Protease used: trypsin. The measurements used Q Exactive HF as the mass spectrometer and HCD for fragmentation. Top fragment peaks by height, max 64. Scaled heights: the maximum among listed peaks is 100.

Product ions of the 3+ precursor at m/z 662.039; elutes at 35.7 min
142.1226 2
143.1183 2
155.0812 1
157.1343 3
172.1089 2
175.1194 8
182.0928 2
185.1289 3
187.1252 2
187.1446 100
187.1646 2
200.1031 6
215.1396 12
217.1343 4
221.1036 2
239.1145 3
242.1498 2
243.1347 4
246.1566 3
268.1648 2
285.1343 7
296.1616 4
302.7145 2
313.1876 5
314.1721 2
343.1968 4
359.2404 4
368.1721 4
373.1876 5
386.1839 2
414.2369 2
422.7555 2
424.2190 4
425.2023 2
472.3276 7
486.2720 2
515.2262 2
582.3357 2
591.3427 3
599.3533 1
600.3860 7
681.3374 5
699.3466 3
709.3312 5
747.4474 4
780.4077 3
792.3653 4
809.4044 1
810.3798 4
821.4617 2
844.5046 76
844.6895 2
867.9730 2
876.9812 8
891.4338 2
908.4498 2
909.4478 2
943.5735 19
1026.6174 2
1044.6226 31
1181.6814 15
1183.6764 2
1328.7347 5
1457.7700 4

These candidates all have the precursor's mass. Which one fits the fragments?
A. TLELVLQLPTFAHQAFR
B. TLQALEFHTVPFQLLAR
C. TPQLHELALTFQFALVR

It's B: TLQALEFHTVPFQLLAR. Compare the matched b and y ions: 2 for A, 17 for B and 1 for C.

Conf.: 0.99
Matched peaks: 175.1194 y1 +R, 246.1566 y2 +A, 359.2404 y3 +L, 472.3276 y4 +L, 600.3860 y5 +Q, 747.4474 y6 +F, 844.5046 y7 +P, 422.7555 y7++, 943.5735 y8 +V, 1044.6226 y9 +T, 1181.6814 y10 +H, 591.3427 y10++, 1328.7347 y11 +F, 821.4617 y14++ +ALE, 215.1396 b2 +TL, 343.1968 b3 +Q, 414.2369 b4 +A, 1026.6174 y9-H2O, 582.3357 y10-H2O++, 876.9812 y15-NH3++, 187.1446 a2, 157.1343 internal AL-CO, 172.1089 internal QA-CO, 185.1289 internal AL, 200.1031 internal QA, 221.1036 internal HT-H2O, 239.1145 internal HT, 242.1498 internal LQ, 243.1347 internal LE, 285.1343 internal FH, 296.1616 internal ALE-H2O, 313.1876 internal LQA, 314.1721 internal ALE, 368.1721 internal FHT-H2O, 373.1876 internal PFQ, 386.1839 internal FHT, 486.2720 internal PFQL, 515.2262 internal EFHT, 599.3533 internal PFQLL